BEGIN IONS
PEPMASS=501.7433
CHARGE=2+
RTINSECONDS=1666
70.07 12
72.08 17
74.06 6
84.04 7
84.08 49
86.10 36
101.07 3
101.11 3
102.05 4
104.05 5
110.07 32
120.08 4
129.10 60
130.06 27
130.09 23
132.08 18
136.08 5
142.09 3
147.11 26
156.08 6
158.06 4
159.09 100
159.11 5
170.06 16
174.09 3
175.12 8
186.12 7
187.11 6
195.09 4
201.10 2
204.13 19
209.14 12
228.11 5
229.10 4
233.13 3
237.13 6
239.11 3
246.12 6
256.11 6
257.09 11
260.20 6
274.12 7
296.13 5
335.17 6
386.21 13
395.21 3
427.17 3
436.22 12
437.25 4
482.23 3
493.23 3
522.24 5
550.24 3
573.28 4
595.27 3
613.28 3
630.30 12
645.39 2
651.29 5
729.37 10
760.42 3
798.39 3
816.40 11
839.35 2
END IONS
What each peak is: y1 +K at 147.11, y2 +G at 204.13, y3 +M at 335.17, y4 +T at 436.22, y5 +H at 573.28, y6 +G at 630.30, y7 +V at 729.37, y8 +S at 816.40, b2 +WS at 274.12, y1-H2O at 129.10, y1-NH3 at 130.09, y2-H2O at 186.12, y2-NH3 at 187.11, y6-NH3 at 613.28, y8-H2O at 798.39, b2-H2O at 256.11, a2 at 246.12, parent-NH3²⁺ at 493.23, internal GH at 195.09, internal HT at 239.11, internal GHT at 296.13, internal VGHT at 395.21, internal GHTM at 427.17, imm(V) at 72.08, imm(T) at 74.06, imm(K-NH3) at 84.08, imm(K) at 101.11, imm(M) at 104.05, imm(H) at 110.07, imm(W) at 159.09
Rank 1: WSVGHTMGK - 99%
Mods: none
Molecular formula: C44H67N13O12S
Error: -3.2 ppm
Explained intensity: 64%
Organism: Homo sapiens
Order not shown by the fragments: none

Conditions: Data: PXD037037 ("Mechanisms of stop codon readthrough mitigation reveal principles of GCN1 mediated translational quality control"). Species in the dataset: Caenorhabditis elegans and Homo sapiens. Cleavage enzyme: trypsin. The peptide ions were fragmented by HCD; the mass spectrometer was Q Exactive HF.